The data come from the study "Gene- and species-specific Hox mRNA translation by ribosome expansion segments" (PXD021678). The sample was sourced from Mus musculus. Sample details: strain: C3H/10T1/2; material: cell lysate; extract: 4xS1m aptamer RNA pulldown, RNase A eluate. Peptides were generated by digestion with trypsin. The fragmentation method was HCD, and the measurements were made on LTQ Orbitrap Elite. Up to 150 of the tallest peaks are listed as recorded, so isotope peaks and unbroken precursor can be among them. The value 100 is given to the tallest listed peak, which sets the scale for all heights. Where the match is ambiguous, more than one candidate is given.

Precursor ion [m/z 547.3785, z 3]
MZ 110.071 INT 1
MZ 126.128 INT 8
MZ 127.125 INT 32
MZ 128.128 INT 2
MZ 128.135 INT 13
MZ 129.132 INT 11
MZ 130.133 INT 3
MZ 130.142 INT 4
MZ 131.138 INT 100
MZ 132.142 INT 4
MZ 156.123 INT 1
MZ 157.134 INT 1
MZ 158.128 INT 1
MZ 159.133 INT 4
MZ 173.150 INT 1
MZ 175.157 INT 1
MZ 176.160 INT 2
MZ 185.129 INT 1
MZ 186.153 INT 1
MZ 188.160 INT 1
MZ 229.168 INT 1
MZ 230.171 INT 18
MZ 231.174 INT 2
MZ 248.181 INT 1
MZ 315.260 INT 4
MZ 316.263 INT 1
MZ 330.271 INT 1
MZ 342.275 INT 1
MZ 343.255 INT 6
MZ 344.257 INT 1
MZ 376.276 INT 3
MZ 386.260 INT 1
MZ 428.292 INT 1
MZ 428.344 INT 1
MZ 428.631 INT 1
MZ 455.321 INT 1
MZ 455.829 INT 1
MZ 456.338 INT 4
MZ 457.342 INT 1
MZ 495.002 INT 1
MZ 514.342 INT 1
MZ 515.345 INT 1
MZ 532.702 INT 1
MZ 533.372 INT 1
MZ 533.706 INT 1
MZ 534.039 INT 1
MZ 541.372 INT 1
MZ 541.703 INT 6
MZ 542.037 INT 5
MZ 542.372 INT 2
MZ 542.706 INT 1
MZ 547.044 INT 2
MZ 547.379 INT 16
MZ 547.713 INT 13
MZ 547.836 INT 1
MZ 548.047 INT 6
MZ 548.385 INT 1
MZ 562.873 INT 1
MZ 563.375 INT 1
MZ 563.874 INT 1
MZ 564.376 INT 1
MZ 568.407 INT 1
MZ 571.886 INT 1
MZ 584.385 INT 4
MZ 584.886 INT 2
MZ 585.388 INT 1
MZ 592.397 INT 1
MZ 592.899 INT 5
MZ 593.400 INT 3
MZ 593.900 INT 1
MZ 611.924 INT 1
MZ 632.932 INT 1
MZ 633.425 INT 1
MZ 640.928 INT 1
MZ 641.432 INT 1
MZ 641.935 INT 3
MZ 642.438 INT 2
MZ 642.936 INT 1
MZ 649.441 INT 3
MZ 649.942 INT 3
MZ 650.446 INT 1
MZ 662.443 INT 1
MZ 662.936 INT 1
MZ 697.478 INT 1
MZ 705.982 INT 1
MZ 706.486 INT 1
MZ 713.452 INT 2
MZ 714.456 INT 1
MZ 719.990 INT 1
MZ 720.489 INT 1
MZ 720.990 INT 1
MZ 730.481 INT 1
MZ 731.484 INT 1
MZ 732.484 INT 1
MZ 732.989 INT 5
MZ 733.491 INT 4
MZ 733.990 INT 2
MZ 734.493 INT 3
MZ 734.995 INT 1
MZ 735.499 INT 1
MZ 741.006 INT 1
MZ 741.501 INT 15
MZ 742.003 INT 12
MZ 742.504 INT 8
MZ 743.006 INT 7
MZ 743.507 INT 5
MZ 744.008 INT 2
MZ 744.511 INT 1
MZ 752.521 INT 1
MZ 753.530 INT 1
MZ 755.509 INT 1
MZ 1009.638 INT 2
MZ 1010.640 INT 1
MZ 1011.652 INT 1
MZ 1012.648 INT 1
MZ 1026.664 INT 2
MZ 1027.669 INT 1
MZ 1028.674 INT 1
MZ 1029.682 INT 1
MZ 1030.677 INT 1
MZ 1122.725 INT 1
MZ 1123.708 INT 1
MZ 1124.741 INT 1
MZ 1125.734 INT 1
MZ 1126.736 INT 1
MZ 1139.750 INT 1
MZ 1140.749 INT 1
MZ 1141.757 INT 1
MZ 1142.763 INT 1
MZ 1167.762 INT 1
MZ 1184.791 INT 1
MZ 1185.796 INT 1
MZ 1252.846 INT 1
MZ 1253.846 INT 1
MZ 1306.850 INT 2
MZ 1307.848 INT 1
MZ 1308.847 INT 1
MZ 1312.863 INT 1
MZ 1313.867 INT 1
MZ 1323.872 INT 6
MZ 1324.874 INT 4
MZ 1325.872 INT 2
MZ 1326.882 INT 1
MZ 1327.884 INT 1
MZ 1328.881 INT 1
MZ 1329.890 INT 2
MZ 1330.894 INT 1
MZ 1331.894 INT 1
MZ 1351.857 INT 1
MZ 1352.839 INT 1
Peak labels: y1 +K[TMT6plex] (376.28) | y3 +TR (633.43) | y4 +P (730.48) | y6 +PK[TMT6plex] (1184.79) | y6^2+ (592.90) | y7^2+ +L (649.44) | b1 +[TMT6plex]-I (343.26) | b2 +L (456.34) | b4^2+ +PK[TMT6plex] (455.83) | b7^2+ +PTR (632.93) | y2-17 (515.35) | y4-17 (713.45) | y6-17 (1167.76) | y6-17^2+ (584.39) | y7-17^2+ (640.93) | a1 (315.26) | a2 (428.34) | prec-18^3+ (541.37) | prec-17^3+ (541.70) | prec^3+ (547.38) | internal LPK[TMT6plex] (568.41) | tag ion (230.17) | reporter ion (126.13) | reporter ion (127.13) | reporter ion (128.13) | reporter ion (128.14) | reporter ion (129.13) | reporter ion (130.13) | reporter ion (130.14) | reporter ion (131.14) | reporter ion iso1 (132.14) | tag ion iso1 (231.17) | a1 iso1 (316.26) | b1 iso1 (344.26) | b2 iso1 (457.34) | prec-17^3+ iso1 (542.04) | prec-17^3+ iso2 (542.37) | prec-17^3+ iso3 (542.71) | prec^3+ iso1 (547.71) | prec^3+ iso2 (548.05) | prec^3+ iso3 (548.39) | y6-17^2+ iso1 (584.89) | y6-17^2+ iso2 (585.39) | y6^2+ iso1 (593.40) | y6^2+ iso2 (593.90) | y7-17^2+ iso1 (641.43) | y7^2+ iso1 (649.94) | y7^2+ iso2 (650.45) | y4-17 iso1 (714.46) | y4 iso1 (731.48) | y4 iso2 (732.48) | y6 iso1 (1185.80)
Plausible peptides:
  [TMT6plex]-ILPK[TMT6plex]PTRK[TMT6plex] [99%]
Mods: a TMT 6/10/11-plex tag on the N-terminus, a TMT 6/10/11-plex tag on K4 and a TMT 6/10/11-plex tag on K8 | Formula: C68[13C]12H141N16[15N]3O16 | Calculated monoisotopic mass: 1639.1117 Da | Matched intensity: 67%